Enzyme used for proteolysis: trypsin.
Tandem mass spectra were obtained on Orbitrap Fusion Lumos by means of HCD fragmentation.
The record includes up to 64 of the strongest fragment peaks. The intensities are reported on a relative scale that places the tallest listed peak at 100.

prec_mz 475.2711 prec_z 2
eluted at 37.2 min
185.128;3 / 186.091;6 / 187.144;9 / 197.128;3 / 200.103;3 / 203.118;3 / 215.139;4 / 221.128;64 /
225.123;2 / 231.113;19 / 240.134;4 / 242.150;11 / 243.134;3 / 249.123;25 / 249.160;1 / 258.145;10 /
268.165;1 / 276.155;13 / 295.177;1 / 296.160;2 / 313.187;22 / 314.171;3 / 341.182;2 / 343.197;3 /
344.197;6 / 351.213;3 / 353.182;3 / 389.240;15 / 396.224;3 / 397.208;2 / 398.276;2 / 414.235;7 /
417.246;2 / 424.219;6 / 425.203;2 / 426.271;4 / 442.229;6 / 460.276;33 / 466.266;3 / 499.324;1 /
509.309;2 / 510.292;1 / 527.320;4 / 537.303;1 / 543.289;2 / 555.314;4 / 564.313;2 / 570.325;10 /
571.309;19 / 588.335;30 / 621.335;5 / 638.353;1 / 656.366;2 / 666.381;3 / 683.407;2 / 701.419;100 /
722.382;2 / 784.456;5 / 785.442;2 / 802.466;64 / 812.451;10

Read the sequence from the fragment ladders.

The precursor sits at m/z 475.2711 with charge 2+, so the neutral mass is 948.528 Da.

Starting from water plus a proton (19.018), the y series reads from the C-terminus:
y2 276.155: +257.137 = possibly E + K, or R + T
y3 389.240: +113.085 = L/I
y4 460.276: +71.036 = A
y5 588.335: +128.059 = Q
y6 701.419: +113.084 = L/I
y7 802.466: +101.047 = T
Subtract the last y ion from the whole peptide (MH+): 147.07 = F

Result: FTLQAL(257.137 Da), incomplete where a mass is shown. L is written for L/I.

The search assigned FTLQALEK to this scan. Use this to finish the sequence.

- EK: calculated 257.138, observed 257.137
Its calculated mass is 948.528 Da, and the precursor gives 948.528.

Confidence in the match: high, 99%
Annotated peaks: y6 at 701.419; y7 at 802.466; a2 at 221.128; y4 at 460.276; y5 at 588.335; b2 at 249.123; LQA internal at 313.187; y5-NH3 at 571.309; b2-H2O at 231.113; y3 at 389.240; y2 at 276.155; LQ internal at 242.150; y2-H2O at 258.145; y5-H2O at 570.325; TL-CO internal at 187.144; TLQA internal at 414.235; b3-H2O at 344.197; QALE internal at 442.229; y7-H2O at 784.456; TL internal at 215.139; LQAL internal at 426.271; TLQ internal at 343.197; AL internal at 185.128; QA internal at 200.103; prec-H2O^2 at 466.266; y6^2 at 351.213; ALE internal at 314.171; TL-H2O internal at 197.128; LE internal at 243.134; ALE-H2O internal at 296.160; y7-NH3 at 785.442; LE-H2O internal at 225.123; y6-H2O at 683.407; b5-H2O at 543.289